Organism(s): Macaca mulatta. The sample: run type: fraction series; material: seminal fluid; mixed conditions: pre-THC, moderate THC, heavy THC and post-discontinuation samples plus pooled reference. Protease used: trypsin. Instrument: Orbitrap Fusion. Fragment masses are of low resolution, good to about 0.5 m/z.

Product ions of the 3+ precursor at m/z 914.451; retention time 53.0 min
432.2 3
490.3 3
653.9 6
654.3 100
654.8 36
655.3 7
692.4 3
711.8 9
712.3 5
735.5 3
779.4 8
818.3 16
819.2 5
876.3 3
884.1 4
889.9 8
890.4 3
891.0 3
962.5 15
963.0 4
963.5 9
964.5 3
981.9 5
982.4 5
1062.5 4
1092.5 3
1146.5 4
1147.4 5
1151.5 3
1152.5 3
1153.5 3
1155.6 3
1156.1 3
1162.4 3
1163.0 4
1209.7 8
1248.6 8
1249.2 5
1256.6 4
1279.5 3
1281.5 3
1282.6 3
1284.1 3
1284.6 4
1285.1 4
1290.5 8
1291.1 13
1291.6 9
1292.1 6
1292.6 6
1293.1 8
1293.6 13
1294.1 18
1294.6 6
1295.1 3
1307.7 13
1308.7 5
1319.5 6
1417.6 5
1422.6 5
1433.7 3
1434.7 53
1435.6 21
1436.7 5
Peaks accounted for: y4 432.2; y7 818.3; y9 1307.7; y9^2+ 654.3; y10 1422.6; y10^2+ 711.8; y13^2+ 889.9; y15^2+ 981.9; y18^2+ 1162.4; b3 692.4; b4 779.4; b9 1319.5; b10 1434.7; b12^2+ 962.5; b15^2+ 1155.6; b17^2+ 1248.6; b18^2+ 1284.1; b10-NH3 1417.6; y7 isotope 819.2; y9 isotope 1308.7; b10 isotope 1435.6
Leading candidate: [TMTpro]-LC[Carbamidomethyl]NSPSPQMN[Deamidated]GK[TMTpro]PC[Carbamidomethyl]EGEAR
How sure: very high, 98%
Modifications: a TMTpro tag on the N-terminus, carbamidomethylation on C2, deamidation on N10, a TMTpro tag on K12 and carbamidomethylation on C14
Molecular formula: C100[13C]14H187N29[15N]4O38S3
Theoretical neutral mass: 2740.3228 Da
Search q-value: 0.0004
Measured neutral mass: 2740.331 Da
Order not fixed by the main ion series: C2-N3, P5-S6, P7-M9, G11-K12, P13-E15, G16-E17